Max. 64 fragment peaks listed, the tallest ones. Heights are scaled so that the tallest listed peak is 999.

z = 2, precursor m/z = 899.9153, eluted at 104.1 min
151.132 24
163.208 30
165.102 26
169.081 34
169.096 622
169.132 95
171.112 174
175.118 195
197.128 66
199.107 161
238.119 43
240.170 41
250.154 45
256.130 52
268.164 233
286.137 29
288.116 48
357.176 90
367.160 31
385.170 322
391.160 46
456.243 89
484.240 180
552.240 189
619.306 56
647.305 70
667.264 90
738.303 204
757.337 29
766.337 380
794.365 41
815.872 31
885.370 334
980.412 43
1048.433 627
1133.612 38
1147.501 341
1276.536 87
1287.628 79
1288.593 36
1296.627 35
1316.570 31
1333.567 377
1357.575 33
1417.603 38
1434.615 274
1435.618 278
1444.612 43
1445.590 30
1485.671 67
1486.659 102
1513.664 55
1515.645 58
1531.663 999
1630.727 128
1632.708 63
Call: APVPTGEVYFADS(+27.99)FDR
Estimated confidence: strong, 85%
Modifications: formylation on S13 | Molecular formula: C82H115N19O27 | Backbone bonds with an ion: 12 of 15 | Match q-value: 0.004 | Organism: Homo sapiens | Order not fixed by the main ion series: A1-P2, S13-D15
Peak assignments: 169.10 b2, 169.13 PV-28 internal, 171.11 PT-28 internal, 175.12 y1, 197.13 PV internal, 199.11 PT internal, 238.12 PTG-18 internal, 240.17 a3, 250.15 b3-18, 256.13 PTG internal, 268.16 b3, 286.14 GEV internal, 288.12 TGE internal, 385.17 PTGE internal, 484.24 PTGEV internal, 552.24 y4, 647.31 PTGEVY internal, 667.26 y5, 738.30 y6, 757.34 y13-18^2, 766.34 y13^2, 815.87 y14^2, 885.37 y7, 1048.43 y8, 1147.50 y9, 1276.54 y10, 1333.57 y11, 1434.62 y12, 1435.62 y12+i, 1513.66 y13-18, 1531.66 y13, 1630.73 y14

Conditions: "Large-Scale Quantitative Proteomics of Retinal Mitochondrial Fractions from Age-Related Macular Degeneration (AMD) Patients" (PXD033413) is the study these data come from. The sample analysed here came from Homo sapiens. Experimental condition: material: retinal pigment epithelium, organelle-enriched fraction; clinical group: early AMD (Minnesota Grading System stage 2). Proteolysis: trypsin. Mass spectrometer used: Orbitrap Fusion Lumos.